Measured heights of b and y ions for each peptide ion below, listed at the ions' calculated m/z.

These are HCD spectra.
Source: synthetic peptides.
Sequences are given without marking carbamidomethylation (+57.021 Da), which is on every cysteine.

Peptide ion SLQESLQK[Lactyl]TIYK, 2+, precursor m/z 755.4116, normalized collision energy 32
[147.113, 83] [y1]
[201.123, 100] [b2]
[310.176, 63] [y2]
[329.182, 37] [b3]
[423.260, 21] [y3]
[426.745, 8] [y6++]
[458.225, 16] [b4]
[483.287, 15] [y7++]
[524.308, 58] [y4]
[544.285, 2] [b9++]
[545.257, 10] [b5]
[655.354, 6] [y10++]
[682.359, 2] [b11++]
[724.424, 48] [y5]
[852.483, 35] [y6]
[965.567, 12] [y7]
[986.515, 2] [b8]
[1052.599, 73] [y8]
[1181.641, 75] [y9]
[1309.700, 24] [y10]

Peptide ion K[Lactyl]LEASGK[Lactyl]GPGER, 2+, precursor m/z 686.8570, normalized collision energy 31
[175.119, 35] [y1]
[304.162, 6] [y2]
[314.207, 48] [b2]
[361.183, 1] [y3]
[430.217, 8] [y8++]
[443.250, 35] [b3]
[458.236, 24] [y4]
[514.287, 10] [b4]
[515.257, 37] [y5]
[601.319, 6] [b5]
[715.373, 5] [y6]
[772.395, 24] [y7]
[859.427, 42] [y8]
[930.464, 47] [y9]
[1059.506, 100] [y10]
[1172.591, 19] [y11]
[1198.595, 2] [b11]

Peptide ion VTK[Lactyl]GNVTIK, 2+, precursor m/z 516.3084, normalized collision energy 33
[147.113, 28] [y1]
[201.123, 24] [b2]
[260.197, 12] [y2]
[361.245, 20] [y3]
[401.239, 2] [b3]
[416.250, 29] [y7++]
[443.256, 3] [b8++]
[458.261, 2] [b4]
[460.313, 6] [y4]
[466.774, 43] [y8++]
[572.304, 10] [b5]
[574.356, 7] [y5]
[631.377, 100] [y6]
[671.372, 1] [b6]
[831.493, 80] [y7]
[932.541, 43] [y8]

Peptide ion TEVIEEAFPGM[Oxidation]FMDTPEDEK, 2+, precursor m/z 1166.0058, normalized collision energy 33
[147.113, 16] [y1]
[231.098, 100] [b2]
[276.155, 35] [y2]
[330.166, 92] [b3]
[617.278, 88] [y5]
[718.325, 50] [y6]
[1412.571, 53] [y12]

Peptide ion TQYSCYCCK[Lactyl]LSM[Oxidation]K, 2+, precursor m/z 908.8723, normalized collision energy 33
[147.113, 9] [y1]
[230.114, 100] [b2]
[294.148, 9] [y2]
[381.180, 32] [y3]
[393.177, 14] [b3]
[480.209, 3] [b4]
[494.264, 15] [y4]
[694.380, 8] [y5]

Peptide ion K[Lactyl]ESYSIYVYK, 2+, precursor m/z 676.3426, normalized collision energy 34
[147.113, 42] [y1]
[310.176, 87] [y2]
[330.166, 55] [b2]
[343.200, 4] [y5++]
[386.716, 3] [y6++]
[409.245, 41] [y3]
[417.198, 46] [b3]
[572.308, 44] [y4]
[685.392, 9] [y5]
[772.424, 33] [y6]
[780.377, 5] [b6]
[935.487, 17] [y7]
[1022.519, 100] [y8]
[1151.562, 34] [y9]

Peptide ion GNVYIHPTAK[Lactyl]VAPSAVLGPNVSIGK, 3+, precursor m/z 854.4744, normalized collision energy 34
[136.074, 33] [imm. Y]
[147.113, 41] [y1]
[172.072, 27] [b2]
[204.134, 15] [y2]
[271.140, 21] [b3]
[317.218, 9] [y3]
[357.711, 7] [y7++]
[404.250, 33] [y4]
[434.203, 16] [b4]
[626.838, 10] [b11++]
[684.346, 42] [b6]
[714.414, 34] [y7]
[771.436, 100] [y8]
[884.520, 56] [y9]
[953.484, 17] [b9]
[983.588, 16] [y10]
[1141.658, 10] [y12]
[1153.600, 39] [b10]
[1238.710, 59] [y13]
[1252.668, 36] [b11]
[1323.706, 43] [b12]

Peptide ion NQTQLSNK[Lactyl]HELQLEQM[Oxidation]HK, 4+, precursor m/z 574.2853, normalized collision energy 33
[147.113, 53] [y1]
[243.109, 100] [b2]
[284.172, 41] [y2]
[344.156, 15] [b3]
[391.197, 6] [y9+++]
[401.200, 15] [y6++]
[431.207, 28] [y3]
[436.884, 6] [y10+++]
[472.215, 9] [b4]
[541.603, 12] [y12+++]
[559.266, 51] [y4]
[570.614, 34] [y13+++]
[579.292, 6] [b14+++]
[585.299, 5] [b5]
[586.292, 11] [y9++]
[608.309, 22] [y14+++]
[654.822, 41] [y10++]
[688.308, 79] [y5]
[754.880, 28] [y11++]
[786.374, 5] [b7]
[801.392, 73] [y6]
[811.901, 34] [y12++]
[855.417, 86] [y13++]
[911.959, 88] [y14++]
[929.451, 18] [y7]
[1042.535, 31] [y8]
[1171.578, 17] [y9]
[1308.636, 15] [y10]

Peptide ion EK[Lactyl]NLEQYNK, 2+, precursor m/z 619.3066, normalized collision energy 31
[147.113, 50] [y1]
[261.156, 55] [y2]
[330.166, 31] [b2]
[424.219, 60] [y3]
[444.209, 23] [b3]
[552.278, 28] [y4]
[554.785, 3] [y8++]
[557.293, 6] [b4]
[681.320, 63] [y5]
[686.336, 5] [b5]
[794.404, 34] [y6]
[814.394, 1] [b6]
[908.447, 100] [y7]
[1108.563, 3] [y8]

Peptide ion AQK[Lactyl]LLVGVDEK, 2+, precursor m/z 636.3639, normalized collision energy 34
[147.113, 13] [y1]
[200.103, 42] [b2]
[276.155, 34] [y2]
[391.182, 41] [y3]
[400.219, 93] [b3]
[441.276, 1] [b8++]
[490.251, 9] [y4]
[513.303, 16] [b4]
[536.816, 4] [y9++]
[547.272, 100] [y5]
[626.387, 3] [b5]
[646.341, 66] [y6]
[759.425, 84] [y7]
[872.509, 85] [y8]
[1072.625, 72] [y9]

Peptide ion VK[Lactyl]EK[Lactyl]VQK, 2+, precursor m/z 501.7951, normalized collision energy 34
[147.113, 20] [y1]
[275.171, 21] [y2]
[300.192, 37] [b2]
[315.179, 2] [b4++]
[374.240, 21] [y3]
[429.234, 24] [b3]
[452.261, 24] [y6++]
[574.356, 28] [y4]
[629.350, 25] [b4]
[703.398, 100] [y5]
[728.419, 5] [b5]
[856.477, 1] [b6]
[903.515, 76] [y6]